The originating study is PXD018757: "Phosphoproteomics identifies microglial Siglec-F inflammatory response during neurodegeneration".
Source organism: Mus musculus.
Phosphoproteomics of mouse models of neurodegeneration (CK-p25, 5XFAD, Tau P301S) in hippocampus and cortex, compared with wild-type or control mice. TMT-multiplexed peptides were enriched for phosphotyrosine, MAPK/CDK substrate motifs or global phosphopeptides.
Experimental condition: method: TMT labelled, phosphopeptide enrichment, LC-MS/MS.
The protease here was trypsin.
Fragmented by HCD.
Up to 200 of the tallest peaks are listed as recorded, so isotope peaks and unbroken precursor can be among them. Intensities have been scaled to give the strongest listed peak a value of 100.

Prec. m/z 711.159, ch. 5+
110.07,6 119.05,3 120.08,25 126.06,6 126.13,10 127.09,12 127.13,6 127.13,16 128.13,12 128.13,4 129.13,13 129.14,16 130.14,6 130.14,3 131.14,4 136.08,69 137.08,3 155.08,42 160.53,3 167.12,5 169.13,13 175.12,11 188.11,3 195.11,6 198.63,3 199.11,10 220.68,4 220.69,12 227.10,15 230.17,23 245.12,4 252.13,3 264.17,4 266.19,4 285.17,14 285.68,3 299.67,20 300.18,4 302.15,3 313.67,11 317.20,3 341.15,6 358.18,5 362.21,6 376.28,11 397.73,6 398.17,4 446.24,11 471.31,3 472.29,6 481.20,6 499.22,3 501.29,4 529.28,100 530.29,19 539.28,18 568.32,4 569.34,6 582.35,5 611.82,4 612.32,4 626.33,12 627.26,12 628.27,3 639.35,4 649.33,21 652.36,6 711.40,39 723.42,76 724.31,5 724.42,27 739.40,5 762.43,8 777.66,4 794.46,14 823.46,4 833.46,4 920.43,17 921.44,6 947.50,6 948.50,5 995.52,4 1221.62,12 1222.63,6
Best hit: (+229.16)-SET(+79.97)PPVPPPPPYLANYPGFPENGTPGPPISR (prob. 0.90)
Formula: C159[13C]4H241N37[15N]O49P
Matched intensity: 74%
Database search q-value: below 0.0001
Protein match: Protein PRRC2A (Prrc2a, Q7TSC1)
Residues: 823-853
Order taken from the database: P5-V6, P7-F19, P20-E21, N22-T24, P25-G26, P28-S30
Labelled peaks: 529.28: b3-H3PO4, 723.42: y7, 136.08: immonium Y, 155.08: internal PG, 724.42: y7 iso1, 120.08: immonium F, 230.17: whole tag, 649.33: internal PPPPPY, 530.29: b3-H3PO4 iso1, 920.43: b6, 127.13: tag reporter, 129.14: tag reporter, 227.10: internal PE, 285.17: y5++, 129.13: tag reporter, 127.09: internal PG-CO, 626.33: b4-H3PO4, 627.26: b3, 1221.62: y12, 128.13: tag reporter, 446.24: b2, 175.12: y1, 126.13: tag reporter, 199.11: internal TP, 130.14: tag reporter, 1222.63: y12 iso1, 195.11: internal PP, 472.29: y4, 921.44: b6 iso1, 127.13: tag reporter, 341.15: internal PEN, 362.21: y7++, 569.34: y5, 167.12: internal PP-CO, 358.18: internal PPY, 724.31: b4, 568.32: internal PPPYL, 639.35: internal PPPYLA, 995.52: y10, 128.13: tag reporter, 398.17: internal PENG, 245.12: y2-NH3, 131.14: tag reporter, 628.27: b3 iso1, 252.13: internal PGP, 499.22: internal PENGT, 317.20: b1, 302.15: internal PGF, 285.68: y5++ iso1, 137.08: immonium Y iso1, 130.14: tag reporter